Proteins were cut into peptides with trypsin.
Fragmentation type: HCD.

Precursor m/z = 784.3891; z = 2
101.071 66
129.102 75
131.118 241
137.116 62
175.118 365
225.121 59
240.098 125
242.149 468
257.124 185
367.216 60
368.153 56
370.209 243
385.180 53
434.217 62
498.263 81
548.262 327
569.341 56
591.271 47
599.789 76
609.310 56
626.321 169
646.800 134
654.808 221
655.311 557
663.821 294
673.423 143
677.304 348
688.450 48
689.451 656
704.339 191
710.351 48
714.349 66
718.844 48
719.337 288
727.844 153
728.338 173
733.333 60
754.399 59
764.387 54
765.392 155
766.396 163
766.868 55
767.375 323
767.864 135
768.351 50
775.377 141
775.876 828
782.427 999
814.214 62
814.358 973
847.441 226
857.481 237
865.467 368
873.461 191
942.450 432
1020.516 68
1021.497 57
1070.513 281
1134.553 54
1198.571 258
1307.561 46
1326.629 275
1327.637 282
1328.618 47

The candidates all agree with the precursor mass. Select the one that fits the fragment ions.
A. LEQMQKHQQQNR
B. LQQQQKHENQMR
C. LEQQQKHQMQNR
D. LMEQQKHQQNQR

B; LQQQQKHENQMR. For the b and y ions, the match counts are 2 for A, 18 for B, 4 for C and 2 for D.

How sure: 99%
Identified fragments:
- 101.071: imm Q
- 175.118: y1
- 225.121: b2-NH3
- 242.149: b2
- 257.124: internal QQ
- 370.209: b3
- 385.180: internal QQQ
- 434.217: y3
- 498.263: b4
- 548.262: y4
- 591.271: y9-NH3^2
- 599.789: y9^2
- 609.310: b5-NH3
- 626.321: b5
- 654.808: y10-H2O^2
- 655.311: y10-NH3^2
- 663.821: y10^2
- 677.304: y5
- 718.844: y11-H2O^2
- 719.337: y11-NH3^2
- 727.844: y11^2
- 775.377: parent-H2O^2
- 775.876: parent-NH3^2
- 814.358: y6
- 873.461: b7-H2O
- 942.450: y7
- 1020.516: b8
- 1070.513: y8
- 1134.553: b9
- 1198.571: y9
- 1326.629: y10
- 1327.637: y10 isotope